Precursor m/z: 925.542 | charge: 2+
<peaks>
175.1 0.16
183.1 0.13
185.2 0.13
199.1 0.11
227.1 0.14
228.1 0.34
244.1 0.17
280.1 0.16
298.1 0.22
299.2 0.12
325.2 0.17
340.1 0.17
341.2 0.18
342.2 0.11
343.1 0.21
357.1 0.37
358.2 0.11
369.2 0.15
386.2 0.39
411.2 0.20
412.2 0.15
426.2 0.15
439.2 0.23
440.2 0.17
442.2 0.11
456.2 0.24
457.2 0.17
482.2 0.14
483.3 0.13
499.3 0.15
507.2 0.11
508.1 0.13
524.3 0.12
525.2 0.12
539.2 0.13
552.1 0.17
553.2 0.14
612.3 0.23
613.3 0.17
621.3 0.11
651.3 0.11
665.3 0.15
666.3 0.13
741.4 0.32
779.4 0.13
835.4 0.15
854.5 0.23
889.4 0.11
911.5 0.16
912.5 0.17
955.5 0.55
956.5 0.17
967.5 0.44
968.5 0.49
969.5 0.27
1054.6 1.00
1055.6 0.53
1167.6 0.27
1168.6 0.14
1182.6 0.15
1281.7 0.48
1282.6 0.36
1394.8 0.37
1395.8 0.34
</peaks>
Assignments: 175.1: y1, 386.2: y3, 499.3: y4, 612.3: y5, 741.4: y6, 854.5: y7, 955.5: y8, 1054.6: y9, 1167.6: y10, 1281.7: y11, 1394.8: y12, 228.1: b2, 357.1: b3, 456.2: b4, 369.2: y3-NH3, 482.2: y4-NH3, 340.1: b3-NH3, 439.2: b4-NH3, 665.3: b6-H2O, 779.4: b7-NH3, 358.2: b3 13C, 956.5: y8 13C, 1055.6: y9 13C, 1168.6: y10 13C, 1282.6: y11 13C, 1395.8: y12 13C
Interpretation: LNEVLNIVTIELLPNR, probability 99%
Elemental formula: C83H144N22O25; Explained intensity: 55%; Protein's organism: Trichodesmium erythraeum; Measured neutral mass: 1849.069 Da

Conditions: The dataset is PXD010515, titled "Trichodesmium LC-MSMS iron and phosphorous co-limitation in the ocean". organism=Trichodesmium erythraeum IMS101. Conditions of this sample: strain: IMS101. The peptides result from digestion with trypsin. The experiment used Orbitrap Fusion as its mass spectrometer. The fragment scans are low resolution (about ±0.5 m/z).